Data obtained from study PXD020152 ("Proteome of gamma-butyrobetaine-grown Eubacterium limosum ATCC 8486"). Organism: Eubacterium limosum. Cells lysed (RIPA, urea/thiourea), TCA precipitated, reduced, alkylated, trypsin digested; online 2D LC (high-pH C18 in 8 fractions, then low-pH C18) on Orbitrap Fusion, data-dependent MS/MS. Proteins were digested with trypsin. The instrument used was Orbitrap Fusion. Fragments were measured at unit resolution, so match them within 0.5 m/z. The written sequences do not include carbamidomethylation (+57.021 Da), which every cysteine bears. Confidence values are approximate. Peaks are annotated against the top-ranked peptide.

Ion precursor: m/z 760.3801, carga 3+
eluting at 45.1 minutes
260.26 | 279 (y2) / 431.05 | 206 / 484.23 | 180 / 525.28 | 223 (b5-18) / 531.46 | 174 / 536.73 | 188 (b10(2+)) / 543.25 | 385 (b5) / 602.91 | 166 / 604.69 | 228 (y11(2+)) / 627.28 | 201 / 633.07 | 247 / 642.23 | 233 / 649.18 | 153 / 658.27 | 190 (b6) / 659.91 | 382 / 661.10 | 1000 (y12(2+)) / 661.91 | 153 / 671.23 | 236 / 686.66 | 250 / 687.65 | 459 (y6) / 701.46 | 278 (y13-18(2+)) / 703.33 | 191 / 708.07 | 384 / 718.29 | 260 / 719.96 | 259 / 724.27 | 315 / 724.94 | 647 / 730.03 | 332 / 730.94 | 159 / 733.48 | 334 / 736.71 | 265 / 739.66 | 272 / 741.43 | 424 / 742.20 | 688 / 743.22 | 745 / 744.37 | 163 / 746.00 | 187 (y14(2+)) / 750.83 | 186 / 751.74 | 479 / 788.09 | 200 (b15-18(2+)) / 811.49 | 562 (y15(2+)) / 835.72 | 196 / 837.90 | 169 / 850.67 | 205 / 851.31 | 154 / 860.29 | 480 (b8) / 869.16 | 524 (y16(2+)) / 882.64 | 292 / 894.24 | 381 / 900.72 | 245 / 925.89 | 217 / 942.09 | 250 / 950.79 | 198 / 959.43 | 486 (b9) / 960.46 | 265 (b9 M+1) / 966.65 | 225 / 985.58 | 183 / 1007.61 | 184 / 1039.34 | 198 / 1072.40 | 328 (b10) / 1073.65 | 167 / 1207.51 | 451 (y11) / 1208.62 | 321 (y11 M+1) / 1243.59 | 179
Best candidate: SLQDVDMAVIN(+0.98)GNYALQADLK
Assignment confidence: leaning
Not ruled out: SLQDVDMAVINGN(+0.98)YALQADLK (doubtful)
Neutral mass: 2278.118 Da